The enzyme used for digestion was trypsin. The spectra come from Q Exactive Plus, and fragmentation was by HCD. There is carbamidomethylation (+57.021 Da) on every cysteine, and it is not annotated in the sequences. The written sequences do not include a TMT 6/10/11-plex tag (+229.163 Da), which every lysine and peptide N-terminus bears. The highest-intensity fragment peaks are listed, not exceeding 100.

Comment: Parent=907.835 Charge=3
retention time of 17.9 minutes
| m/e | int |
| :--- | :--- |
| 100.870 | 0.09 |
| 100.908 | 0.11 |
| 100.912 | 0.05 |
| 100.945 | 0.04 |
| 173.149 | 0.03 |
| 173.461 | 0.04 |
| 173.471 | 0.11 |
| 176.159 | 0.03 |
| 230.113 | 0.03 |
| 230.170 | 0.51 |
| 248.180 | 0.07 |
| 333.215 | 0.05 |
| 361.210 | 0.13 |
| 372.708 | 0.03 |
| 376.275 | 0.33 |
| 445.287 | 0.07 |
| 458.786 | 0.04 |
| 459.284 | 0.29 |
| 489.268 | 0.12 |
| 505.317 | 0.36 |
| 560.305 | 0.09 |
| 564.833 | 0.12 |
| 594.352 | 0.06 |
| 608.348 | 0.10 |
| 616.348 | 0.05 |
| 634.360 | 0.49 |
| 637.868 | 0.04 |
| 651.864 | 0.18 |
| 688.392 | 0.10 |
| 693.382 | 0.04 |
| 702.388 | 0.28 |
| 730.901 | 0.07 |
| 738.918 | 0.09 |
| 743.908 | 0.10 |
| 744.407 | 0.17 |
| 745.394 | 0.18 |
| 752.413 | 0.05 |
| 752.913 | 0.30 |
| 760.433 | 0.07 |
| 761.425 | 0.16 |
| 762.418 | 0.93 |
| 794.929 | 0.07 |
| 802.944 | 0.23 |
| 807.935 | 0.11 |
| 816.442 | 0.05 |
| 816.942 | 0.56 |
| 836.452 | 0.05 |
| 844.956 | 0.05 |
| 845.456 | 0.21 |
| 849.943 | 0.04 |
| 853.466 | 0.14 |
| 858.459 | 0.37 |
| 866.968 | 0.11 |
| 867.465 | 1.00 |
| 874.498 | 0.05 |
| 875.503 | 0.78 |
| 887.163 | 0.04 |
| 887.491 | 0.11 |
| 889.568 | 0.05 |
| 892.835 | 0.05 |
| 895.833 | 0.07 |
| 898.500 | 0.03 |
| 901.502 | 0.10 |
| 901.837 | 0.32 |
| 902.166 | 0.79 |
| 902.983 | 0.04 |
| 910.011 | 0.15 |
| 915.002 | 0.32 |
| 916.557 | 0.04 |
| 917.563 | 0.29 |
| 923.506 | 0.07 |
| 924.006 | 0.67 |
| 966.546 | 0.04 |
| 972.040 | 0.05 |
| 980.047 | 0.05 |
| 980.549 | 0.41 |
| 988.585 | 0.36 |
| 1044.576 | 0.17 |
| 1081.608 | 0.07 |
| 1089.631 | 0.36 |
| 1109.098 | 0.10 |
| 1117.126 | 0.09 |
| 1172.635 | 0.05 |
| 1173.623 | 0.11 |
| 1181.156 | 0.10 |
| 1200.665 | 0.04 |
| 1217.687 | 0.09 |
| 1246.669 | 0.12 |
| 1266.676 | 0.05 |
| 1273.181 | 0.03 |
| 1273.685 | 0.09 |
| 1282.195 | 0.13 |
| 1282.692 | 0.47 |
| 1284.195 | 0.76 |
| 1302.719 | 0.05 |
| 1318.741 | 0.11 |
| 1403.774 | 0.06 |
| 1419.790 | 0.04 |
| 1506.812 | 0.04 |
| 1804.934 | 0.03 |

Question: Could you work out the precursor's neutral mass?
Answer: That works out to 2720.483 Da: (m/z − 1.00728) × 3.

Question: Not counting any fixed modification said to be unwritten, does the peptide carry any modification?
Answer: No modification to report.

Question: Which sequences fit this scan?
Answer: MQAKPNSSTTQTLIQEEK
Probability correct: 0.99

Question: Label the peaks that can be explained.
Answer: 230.113 -> int TQ | 230.170 -> intact tag | 333.215 -> a1 | 361.210 -> b1 | 372.708 -> y4-H2O(2+) | 376.275 -> y1 | 459.284 -> b4(2+) | 489.268 -> b2 | 505.317 -> y2 | 560.305 -> b3 | 564.833 -> b6(2+) | 608.348 -> b7(2+) | 616.348 -> y3-H2O | 634.360 -> y3 | 651.864 -> b8(2+) | 693.382 -> b9-H2O(2+) | 702.388 -> b9(2+) | 743.908 -> b10-H2O(2+) | 744.407 -> y4-H2O | 745.394 -> y4-NH3 | 752.913 -> b10(2+) | 762.418 -> y4 | 807.935 -> b11-H2O(2+) | 816.942 -> b11(2+) | 858.459 -> b12-H2O(2+) | 867.465 -> b12(2+) | 875.503 -> y5 | 889.568 -> a4 | 901.837 -> parent-H2O(3+) | 902.166 -> parent-NH3(3+) | 902.983 -> y14(2+) | 915.002 -> b13-H2O(2+) | 917.563 -> b4 | 924.006 -> b13(2+) | 972.040 -> b14-NH3(2+) | 980.549 -> b14(2+) | 988.585 -> y6 | 1044.576 -> b15(2+) | 1081.608 -> y15(2+) | 1089.631 -> y7 | 1109.098 -> b16(2+) | 1117.126 -> y16(2+) | 1172.635 -> y17-NH3(2+) | 1173.623 -> b17(2+) | 1181.156 -> y17(2+) | 1200.665 -> y8-NH3 | 1217.687 -> y8 | 1302.719 -> b8 | 1318.741 -> y9 | 1403.774 -> b9 | 1419.790 -> y10 | 1506.812 -> y11 | 1804.934 -> y14

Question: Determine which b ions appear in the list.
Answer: b1, b2, b3, b4, b6, b7, b8, b9, b10, b11, b12, b13, b14, b15, b16 and b17.

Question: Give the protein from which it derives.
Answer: Sm protein B (CTHT_0072980, G0SHQ3, Chaetomium thermophilum), residues 56 to 73.

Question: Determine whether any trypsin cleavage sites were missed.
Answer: None.

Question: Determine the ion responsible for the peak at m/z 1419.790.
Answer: mz=1419.790; ion=y10; description=the last 10 residues (TTQTLIQEEK), charge 1+